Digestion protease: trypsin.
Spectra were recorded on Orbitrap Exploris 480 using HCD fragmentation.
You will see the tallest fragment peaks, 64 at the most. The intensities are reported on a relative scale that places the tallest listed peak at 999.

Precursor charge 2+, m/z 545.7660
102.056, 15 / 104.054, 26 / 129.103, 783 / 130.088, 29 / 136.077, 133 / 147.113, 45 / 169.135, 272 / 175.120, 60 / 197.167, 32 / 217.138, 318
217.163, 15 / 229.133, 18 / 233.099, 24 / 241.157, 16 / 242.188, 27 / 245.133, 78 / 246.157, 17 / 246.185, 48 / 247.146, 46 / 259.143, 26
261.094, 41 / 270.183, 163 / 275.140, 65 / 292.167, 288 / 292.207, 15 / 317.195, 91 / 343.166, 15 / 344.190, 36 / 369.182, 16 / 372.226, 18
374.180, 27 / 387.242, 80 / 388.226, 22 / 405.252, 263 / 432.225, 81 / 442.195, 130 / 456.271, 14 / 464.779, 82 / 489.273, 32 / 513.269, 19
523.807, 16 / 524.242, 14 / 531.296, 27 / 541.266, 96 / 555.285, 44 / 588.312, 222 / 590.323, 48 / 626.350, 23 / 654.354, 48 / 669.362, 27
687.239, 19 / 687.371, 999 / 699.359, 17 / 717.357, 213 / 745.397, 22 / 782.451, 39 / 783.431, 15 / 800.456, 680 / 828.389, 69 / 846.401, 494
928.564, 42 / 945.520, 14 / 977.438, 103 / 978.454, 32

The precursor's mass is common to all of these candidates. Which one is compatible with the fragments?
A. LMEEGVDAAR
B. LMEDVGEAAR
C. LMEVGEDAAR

A, i.e. LMEEGVDAAR. Count of matched b and y ions: 11 for A, 8 for B and 9 for C.

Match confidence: 99%
Peaks accounted for:
846.401 y8
217.138 a2
588.312 y6
717.357 y7
977.438 y9
317.195 y3
432.225 y4
245.133 b2
828.389 y8-18
175.120 y1
531.296 y5
374.180 b3
104.054 imm(M)
229.133 y2-17
246.157 y2
343.166 int(GVDA)
102.056 imm(E)
Further peaks fit a co-eluting peptide: YKLPTNEVK, 2+, precursor 546.31. Ions: y1 147.113, b2 292.167, b3 405.252, y4 489.273, y6 687.371, y7 800.456